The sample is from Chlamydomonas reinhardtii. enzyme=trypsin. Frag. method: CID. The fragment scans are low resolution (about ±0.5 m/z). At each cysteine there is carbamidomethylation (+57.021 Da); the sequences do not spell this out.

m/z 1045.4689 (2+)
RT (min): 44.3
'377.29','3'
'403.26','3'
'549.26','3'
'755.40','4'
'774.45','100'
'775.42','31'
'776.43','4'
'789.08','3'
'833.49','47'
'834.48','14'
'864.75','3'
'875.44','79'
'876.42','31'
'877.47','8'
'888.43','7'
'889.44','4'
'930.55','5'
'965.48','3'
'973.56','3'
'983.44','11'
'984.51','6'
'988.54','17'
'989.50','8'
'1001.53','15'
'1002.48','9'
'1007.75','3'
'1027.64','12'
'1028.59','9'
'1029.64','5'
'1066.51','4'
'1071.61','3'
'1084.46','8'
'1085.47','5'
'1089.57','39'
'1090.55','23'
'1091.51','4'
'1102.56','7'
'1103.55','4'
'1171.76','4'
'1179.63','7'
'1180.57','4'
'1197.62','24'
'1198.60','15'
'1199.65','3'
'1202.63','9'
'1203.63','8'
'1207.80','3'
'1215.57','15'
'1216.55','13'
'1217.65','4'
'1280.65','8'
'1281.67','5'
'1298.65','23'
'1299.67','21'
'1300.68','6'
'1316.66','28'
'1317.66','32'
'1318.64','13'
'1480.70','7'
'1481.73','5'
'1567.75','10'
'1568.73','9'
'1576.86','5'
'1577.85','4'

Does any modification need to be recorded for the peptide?
Modifications to report: none.

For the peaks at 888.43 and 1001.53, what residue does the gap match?
The gap comes to 113.10. The residue that fits is leucine or isoleucine (L/I), residue mass 113.08.

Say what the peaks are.
549.26: y5 | 755.40: b8-H2O | 774.45: y7 | 775.42: y7 iso1 | 875.44: y8 | 876.42: y8 iso1 | 888.43: b9 | 889.44: b9 iso1 | 983.44: b10-H2O | 984.51: b10-H2O iso1 | 988.54: y9 | 989.50: y9 iso1 | 1001.53: b10 | 1002.48: b10 iso1 | 1071.61: y10-H2O | 1084.46: b11-H2O | 1085.47: b11-H2O iso1 | 1089.57: y10 | 1090.55: y10 iso1 | 1102.56: b11 | 1103.55: b11 iso1 | 1197.62: b12-H2O | 1198.60: b12-H2O iso1 | 1202.63: y11 | 1203.63: y11 iso1 | 1215.57: b12 | 1216.55: b12 iso1 | 1298.65: b13-H2O | 1316.66: b13 | 1317.66: y12 | 1318.64: y12 iso1 | 1480.70: y13 | 1481.73: y13 iso1 | 1567.75: y14 | 1568.73: y14 iso1

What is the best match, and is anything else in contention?
SGYSGASYDITLTPQGDSDR
Confidence: 99%
Not ruled out: nothing close